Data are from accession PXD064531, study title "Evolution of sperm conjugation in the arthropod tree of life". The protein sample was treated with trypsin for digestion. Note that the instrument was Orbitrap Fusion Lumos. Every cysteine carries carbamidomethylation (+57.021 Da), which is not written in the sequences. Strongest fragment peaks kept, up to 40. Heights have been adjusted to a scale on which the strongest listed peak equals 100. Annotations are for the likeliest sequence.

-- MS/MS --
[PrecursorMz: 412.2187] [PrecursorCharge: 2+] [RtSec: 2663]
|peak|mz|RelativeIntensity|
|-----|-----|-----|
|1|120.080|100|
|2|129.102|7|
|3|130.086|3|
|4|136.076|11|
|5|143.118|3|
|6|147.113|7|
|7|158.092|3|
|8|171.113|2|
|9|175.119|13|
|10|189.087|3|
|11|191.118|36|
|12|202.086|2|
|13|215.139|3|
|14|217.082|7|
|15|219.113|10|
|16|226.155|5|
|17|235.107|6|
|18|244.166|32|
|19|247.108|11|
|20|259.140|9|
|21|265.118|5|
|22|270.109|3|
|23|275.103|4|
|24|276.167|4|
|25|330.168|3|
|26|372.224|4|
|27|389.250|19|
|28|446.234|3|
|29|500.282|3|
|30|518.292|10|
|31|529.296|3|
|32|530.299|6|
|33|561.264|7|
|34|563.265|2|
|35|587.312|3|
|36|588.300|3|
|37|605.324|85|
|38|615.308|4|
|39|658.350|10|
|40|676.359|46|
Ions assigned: 120.080: imm(F) | 158.092: y1-NH3 | 175.119: y1 | 189.087: int SE-CO | 191.118: a2 | 215.139: int LT | 217.082: int SE | 219.113: b2 | 259.140: y2-NH3 | 276.167: y2 | 330.168: y6-NH3²⁺ | 372.224: y3-NH3 | 389.250: y3 | 500.282: y4-H2O | 518.292: y4 | 587.312: y5-H2O | 588.300: y5-NH3 | 605.324: y5 | 658.350: y6-H2O | 676.359: y6
Suggested sequence: FASELTR
Probability correct: 0.99
Modifications: none; Elemental formula: C36H58N10O12; Monoisotopic mass: 822.4236 Da; Mass error: -0.9 ppm; Bond coverage: 6 of 6; Neutral mass: 822.423 Da; Residues the ladder does not order: none